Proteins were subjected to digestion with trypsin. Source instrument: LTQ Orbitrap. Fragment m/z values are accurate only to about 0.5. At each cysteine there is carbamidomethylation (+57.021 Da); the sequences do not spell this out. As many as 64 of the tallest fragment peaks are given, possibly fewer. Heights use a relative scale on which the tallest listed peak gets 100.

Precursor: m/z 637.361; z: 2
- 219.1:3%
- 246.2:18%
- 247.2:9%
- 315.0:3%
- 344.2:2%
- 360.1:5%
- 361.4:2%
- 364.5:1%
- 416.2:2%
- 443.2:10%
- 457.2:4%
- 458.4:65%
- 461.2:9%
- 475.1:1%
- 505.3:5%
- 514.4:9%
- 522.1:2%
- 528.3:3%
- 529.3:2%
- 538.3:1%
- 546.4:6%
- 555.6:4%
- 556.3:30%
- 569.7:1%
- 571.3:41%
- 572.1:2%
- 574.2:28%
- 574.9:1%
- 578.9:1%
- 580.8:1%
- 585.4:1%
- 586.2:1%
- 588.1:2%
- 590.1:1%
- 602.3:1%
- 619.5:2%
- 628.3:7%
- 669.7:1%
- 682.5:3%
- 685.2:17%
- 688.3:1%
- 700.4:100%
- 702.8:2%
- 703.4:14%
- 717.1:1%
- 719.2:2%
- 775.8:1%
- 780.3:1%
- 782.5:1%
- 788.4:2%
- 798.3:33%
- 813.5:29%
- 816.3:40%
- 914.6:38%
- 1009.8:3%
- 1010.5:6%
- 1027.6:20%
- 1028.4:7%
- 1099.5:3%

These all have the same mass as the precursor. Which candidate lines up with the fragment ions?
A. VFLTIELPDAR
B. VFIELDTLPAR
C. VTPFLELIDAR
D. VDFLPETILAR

It is A, VFLTIELPDAR. Looking at matched b and y ions, we get 17 for A, 11 for B, 5 for C and 8 for D.

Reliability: 0.99
Fragment annotation: 219.1 (a_2), 246.2 (y_2), 344.2 (y_3-NH3), 360.1 (b_3), 361.4 (y_3), 443.2 (b_4-H2O), 458.4 (y_4), 461.2 (b_4), 505.3 (y_9-H2O^2+), 514.4 (y_9^2+), 546.4 (a_5), 556.3 (b_5-H2O), 571.3 (y_5), 574.2 (b_5), 628.3 (precursor-H2O^2+), 682.5 (y_6-H2O), 685.2 (b_6-H2O), 700.4 (y_6), 703.4 (b_6), 813.5 (y_7), 816.3 (b_7), 914.6 (y_8), 1027.6 (y_9), 1099.5 (b_10)